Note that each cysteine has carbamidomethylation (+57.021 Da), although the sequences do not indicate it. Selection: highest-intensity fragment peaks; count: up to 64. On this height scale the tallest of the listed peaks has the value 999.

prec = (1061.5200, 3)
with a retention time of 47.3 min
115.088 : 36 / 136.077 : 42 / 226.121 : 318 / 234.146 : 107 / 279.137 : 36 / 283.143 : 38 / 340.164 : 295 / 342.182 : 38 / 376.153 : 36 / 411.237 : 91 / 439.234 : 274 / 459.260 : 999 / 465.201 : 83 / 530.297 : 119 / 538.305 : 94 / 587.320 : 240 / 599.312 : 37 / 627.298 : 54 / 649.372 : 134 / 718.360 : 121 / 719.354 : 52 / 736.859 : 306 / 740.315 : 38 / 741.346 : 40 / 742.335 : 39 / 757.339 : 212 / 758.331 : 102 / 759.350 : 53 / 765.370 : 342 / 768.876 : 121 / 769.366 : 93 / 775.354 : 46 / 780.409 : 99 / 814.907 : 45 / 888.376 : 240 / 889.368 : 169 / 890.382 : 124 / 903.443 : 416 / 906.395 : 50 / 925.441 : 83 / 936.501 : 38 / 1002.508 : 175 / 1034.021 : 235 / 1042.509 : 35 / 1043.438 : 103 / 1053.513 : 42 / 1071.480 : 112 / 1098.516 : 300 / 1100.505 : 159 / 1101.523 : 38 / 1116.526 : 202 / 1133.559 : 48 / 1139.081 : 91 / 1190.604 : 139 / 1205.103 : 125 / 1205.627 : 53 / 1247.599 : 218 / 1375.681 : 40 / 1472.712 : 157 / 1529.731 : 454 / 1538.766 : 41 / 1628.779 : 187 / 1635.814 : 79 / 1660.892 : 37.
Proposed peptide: M(+15.99)GNAQTGVMPLPQNVVGPQGGMVGQMGAPQSK
Estimated probability: 0.50
Not ruled out: MGNAQTGVM(+15.99)PLPQNVVGPQGGMVGQMGAPQSK, 0.40
The doubt is over which residue is modified.
What each peak is, assuming the first:
* 234.146 = y2 +SK
* 459.260 = y4 +PQ
* 530.297 = y5 +A
* 587.320 = y6 +G
* 718.360 = y7 +M
* 903.443 = y9 +GQ
* 1002.508 = y10 +V
* 1133.559 = y11 +M
* 1247.599 = y13 +GG
* 1472.712 = y15 +PQ
* 736.859 = y15 2+
* 1529.731 = y16 +G
* 765.370 = y16 2+
* 814.907 = y17 2+ +V
* 1034.021 = y21 2+
* 1139.081 = y23 2+ +PL
* 775.354 = b8
* 906.395 = b9 +M
* 1116.526 = b11 +PL
* 757.339 = b8-H2O
* 888.376 = b9-H2O
* 889.368 = b9-NH3
* 1098.516 = b11-H2O
* 1635.814 = b16-H2O
* 226.121 = PQ internal
* 283.143 = GPQ internal
* 340.164 = PQN internal
* 342.182 = QNV internal
* 439.234 = PQNV internal
* 538.305 = PQNVV internal
* 649.372 = PLPQNV internal

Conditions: Origin (species): Homo sapiens. Precursors were fragmented using HCD.